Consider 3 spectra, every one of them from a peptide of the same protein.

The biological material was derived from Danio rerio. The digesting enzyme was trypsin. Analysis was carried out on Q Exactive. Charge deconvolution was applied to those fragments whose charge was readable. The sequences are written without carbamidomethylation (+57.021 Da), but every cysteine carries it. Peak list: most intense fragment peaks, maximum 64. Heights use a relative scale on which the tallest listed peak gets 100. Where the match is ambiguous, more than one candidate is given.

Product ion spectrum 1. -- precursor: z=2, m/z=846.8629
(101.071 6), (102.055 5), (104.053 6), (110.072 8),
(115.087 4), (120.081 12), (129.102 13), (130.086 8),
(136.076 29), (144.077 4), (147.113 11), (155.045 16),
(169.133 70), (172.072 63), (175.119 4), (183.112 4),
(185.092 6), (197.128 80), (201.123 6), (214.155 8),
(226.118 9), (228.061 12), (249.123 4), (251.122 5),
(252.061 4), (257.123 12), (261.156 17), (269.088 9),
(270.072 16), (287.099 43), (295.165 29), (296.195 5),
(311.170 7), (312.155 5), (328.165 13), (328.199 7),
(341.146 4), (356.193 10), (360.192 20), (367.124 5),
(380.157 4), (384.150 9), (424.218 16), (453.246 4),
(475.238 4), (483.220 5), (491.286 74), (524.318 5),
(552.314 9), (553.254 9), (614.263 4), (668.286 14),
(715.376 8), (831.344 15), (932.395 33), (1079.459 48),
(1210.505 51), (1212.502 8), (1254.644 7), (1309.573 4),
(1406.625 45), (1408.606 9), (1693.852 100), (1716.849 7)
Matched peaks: y1 +K 147.113, y2 +N 261.156, y3 +Y 424.218, y4 +E 553.254, y5 +D 668.286, y6 +Y 831.344, y7 +T 932.395, y8 +F 1079.459, y9 +M 1210.505, y10 +V 1309.573, y11 +P 1406.625, b2 +NG 172.072, b3 +D 287.099, b4 +P 384.150, b5 +V 483.220, b6 +M 614.263, y1-H2O 129.102, y1-NH3 130.086, b2-NH3 155.045, b3-H2O 269.088, b3-NH3 270.072, b4-NH3 367.124, a2 144.077, int PV-CO 169.133, int PV 197.128, int FT 249.123, int DPV 312.155, int PVM 328.165, int PVMF 475.238, imm(E) 102.055, imm(M) 104.053, imm(F) 120.081, imm(Y) 136.076
Sequence: NGDPVMFTYDEYNK
Est. probability: 99%

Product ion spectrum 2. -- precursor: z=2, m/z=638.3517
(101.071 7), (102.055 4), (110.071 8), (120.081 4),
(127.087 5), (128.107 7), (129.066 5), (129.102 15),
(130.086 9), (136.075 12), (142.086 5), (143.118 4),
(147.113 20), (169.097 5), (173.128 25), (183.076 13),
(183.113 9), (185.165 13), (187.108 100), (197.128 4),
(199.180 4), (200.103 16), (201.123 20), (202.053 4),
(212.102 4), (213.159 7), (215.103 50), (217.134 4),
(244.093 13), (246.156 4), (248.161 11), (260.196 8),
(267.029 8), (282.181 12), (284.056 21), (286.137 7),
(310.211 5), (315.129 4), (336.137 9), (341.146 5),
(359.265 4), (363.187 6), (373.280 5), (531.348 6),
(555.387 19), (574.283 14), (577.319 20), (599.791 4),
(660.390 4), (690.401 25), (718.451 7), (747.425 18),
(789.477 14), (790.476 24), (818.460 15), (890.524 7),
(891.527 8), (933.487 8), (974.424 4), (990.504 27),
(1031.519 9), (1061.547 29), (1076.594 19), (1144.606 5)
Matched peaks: y1 +K 147.113, y3 +LV 359.265, y5 +PV 555.387, y6 +Y 718.451, y7 +A 789.477, y8 +T 890.524, y10 +GE 1076.594, b2 +AQ 200.103, y1-H2O 129.102, y1-NH3 130.086, b2-NH3 183.076, imm(Q) 101.071, imm(E) 102.055, imm(Y) 136.075, y8 isotope 891.527
Sequence: AQGETAYPVLVK
Est. probability: 98%

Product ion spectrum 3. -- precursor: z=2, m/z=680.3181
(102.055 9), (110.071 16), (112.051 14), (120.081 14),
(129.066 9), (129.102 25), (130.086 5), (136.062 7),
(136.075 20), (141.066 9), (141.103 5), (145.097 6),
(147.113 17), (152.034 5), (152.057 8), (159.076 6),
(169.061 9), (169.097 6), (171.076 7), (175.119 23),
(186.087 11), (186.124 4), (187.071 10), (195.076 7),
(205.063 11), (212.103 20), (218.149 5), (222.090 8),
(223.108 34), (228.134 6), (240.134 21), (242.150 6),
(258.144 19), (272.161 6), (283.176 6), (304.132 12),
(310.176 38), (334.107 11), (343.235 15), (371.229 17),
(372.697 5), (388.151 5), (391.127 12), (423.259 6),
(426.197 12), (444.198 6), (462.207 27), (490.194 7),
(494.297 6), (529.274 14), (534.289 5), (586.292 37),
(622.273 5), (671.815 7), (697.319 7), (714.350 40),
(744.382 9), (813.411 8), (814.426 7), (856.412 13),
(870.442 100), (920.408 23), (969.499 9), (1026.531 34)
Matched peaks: y1 +R 175.119, y5 529.274, y6 +G 586.292, y7 +Q 714.350, y8 +V 813.411, y9 +G 870.442, y10 +V 969.499, y11 +G 1026.531, b2 +GE 187.071, b3 +M(ox) 334.107, b4 +G 391.127, b5 +V 490.194, y7-NH3 697.319, b2-H2O 169.061, b5-CH4SO 426.197, a2 159.076, int M(ox)GV 304.132, imm(E) 102.055
Sequence: GEM(ox)GVGVQGPAGER
Est. probability: 99%

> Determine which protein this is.
Collagen type X alpha 1 (col10a1a, A2RQR3).

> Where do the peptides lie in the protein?
GEMGVGVQGPAGER (177-190), AQGETAYPVLVK (512-523), NGDPVMFTYDEYNK (592-605).

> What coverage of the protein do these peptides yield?
40 out of 655 residues (6%).